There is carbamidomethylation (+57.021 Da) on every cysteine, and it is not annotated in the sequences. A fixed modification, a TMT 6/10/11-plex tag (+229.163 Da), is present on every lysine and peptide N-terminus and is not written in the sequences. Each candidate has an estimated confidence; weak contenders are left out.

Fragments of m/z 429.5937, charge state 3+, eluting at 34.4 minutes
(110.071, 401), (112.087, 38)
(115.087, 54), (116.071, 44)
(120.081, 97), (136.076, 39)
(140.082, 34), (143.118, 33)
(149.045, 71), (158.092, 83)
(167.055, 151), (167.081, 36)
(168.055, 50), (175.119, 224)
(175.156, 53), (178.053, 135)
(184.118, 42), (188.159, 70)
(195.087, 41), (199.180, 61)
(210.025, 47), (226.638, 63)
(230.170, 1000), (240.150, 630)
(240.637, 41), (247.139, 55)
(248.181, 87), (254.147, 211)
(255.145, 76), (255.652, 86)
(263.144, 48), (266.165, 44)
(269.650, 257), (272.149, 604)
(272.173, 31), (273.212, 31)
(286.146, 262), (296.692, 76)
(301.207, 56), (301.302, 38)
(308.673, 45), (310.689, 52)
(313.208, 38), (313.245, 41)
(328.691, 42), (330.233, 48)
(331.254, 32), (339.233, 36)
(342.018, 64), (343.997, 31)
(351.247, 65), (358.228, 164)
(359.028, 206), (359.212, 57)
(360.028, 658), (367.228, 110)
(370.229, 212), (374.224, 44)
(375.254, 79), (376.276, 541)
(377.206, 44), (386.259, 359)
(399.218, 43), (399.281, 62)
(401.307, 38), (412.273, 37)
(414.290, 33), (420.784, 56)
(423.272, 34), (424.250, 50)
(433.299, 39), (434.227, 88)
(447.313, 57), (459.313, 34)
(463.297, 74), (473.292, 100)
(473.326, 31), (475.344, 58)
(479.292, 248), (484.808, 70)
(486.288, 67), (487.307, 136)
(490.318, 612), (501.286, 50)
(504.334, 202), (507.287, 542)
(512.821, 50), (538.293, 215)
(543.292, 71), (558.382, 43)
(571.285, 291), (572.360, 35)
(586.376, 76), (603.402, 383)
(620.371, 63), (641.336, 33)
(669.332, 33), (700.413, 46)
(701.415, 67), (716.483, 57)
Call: M[+15.9949]GHLLNK
Probability: 98%
Modified residues: oxidation on M1; Elemental formula: C51[13C]8H101N13[15N]2O14S; Intensity explained: 37%; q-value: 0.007; Order taken from the database: none
Identified fragments:
110.071  imm(H)
230.170  tag ion
286.146  b3 2+
370.229  b2-CH4SO
376.276  y1
377.206  b1
434.227  b2
473.292  y2-NH3
490.318  y2
507.287  b3-CH4SO
543.292  a3
571.285  b3
586.376  y3-NH3
603.402  y3
620.371  b4-CH4SO
716.483  y4

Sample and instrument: Proteins were proteolysed with trypsin.